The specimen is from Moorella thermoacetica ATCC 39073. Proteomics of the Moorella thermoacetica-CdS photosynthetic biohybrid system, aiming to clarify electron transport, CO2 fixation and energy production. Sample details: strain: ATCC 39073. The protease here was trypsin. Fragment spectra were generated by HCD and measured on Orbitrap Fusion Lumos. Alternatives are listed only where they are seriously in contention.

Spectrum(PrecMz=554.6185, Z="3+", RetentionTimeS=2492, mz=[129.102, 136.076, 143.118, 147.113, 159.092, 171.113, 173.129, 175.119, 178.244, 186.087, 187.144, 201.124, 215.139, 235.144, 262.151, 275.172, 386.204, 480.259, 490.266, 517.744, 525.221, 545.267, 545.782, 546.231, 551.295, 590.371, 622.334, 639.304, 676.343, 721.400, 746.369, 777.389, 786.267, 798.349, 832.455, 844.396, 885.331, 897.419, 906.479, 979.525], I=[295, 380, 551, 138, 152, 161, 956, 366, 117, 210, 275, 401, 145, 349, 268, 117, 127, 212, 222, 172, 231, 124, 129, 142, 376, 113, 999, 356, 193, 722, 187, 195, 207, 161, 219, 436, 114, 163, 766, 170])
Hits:
1. GITIATAHVEYETEK - 0.90
Modified residues: none | Molecular formula: C73H116N18O26 | Precursor mass error: +1.7 ppm | Matched intensity: 22% | Backbone bonds with an ion: 6 of 14 | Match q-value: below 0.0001 | Order not fixed by the main ion series: G1-I2, T3-I4, A5-A7, E10-E14
Explained peaks: a2+ = 143.118 | imm(Y) = 136.076 | y11++ = 639.304 | y1-H2O+ = 129.102 | y13++ = 746.369 | y8++ = 517.744 | y7+ = 897.419 | b2+ = 171.113 | y6+ = 798.349 | y1+ = 147.113
Likely interfering peptide: SLGQVAAYAAR (2+, m/z 553.80): y1+ = 175.119 | b2+ = 201.124 | b4+ = 386.204 | y4+ = 480.259 | y5+ = 551.295 | y6+ = 622.334 | y7+ = 721.400 | y9+ = 906.479